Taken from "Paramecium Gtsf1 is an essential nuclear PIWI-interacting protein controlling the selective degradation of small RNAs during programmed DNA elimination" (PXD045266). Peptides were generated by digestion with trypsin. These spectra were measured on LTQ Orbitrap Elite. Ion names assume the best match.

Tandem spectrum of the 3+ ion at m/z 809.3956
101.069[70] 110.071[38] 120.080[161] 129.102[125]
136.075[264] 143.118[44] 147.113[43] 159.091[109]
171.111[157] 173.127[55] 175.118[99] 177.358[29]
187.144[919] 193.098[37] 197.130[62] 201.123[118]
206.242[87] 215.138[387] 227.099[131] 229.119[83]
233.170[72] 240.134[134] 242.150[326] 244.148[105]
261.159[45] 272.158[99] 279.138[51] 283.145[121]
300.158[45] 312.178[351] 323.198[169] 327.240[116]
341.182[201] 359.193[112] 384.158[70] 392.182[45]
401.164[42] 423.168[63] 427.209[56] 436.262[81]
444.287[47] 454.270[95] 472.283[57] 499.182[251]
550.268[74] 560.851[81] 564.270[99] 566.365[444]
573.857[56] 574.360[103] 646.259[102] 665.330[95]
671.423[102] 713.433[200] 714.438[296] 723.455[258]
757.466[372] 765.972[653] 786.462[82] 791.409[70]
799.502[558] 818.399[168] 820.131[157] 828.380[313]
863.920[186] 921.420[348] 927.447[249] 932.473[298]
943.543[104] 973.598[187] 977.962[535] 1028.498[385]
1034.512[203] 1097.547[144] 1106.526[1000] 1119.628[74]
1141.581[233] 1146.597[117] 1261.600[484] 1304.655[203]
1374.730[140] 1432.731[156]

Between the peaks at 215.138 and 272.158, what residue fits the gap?
gap=57.020; residue=glycine (G); residue mass=57.021

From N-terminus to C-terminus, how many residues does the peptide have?
Length: 20 residues.

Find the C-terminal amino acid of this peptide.
Arginine (R).

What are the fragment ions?
1106.526 = y_18++, 187.144 = a_2, 977.962 = y_15++, 215.138 = b_2, 1028.498 = y_8, 312.178 = y_2, 921.420 = y_14++, 828.380 = y_6, 136.075 = imm. Y, 927.447 = y_7, 1141.581 = y_9, 1034.512 = y_16++, 1304.655 = y_10, 341.182 = b_4-H2O, 863.920 = y_13++, 201.123 = SI internal, 359.193 = b_4, 272.158 = b_3, 175.118 = y_1, 564.270 = y_4, 454.270 = b_5-H2O, 229.119 = ID internal, 423.168 = YMQ internal, 197.130 = b_2-H2O, 472.283 = b_5, 427.209 = y_3, 444.287 = a_5, 392.182 = IDY internal, 110.071 = imm. H

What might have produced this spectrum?
TLGSIIDYMQYLTVYTHDHR (very high)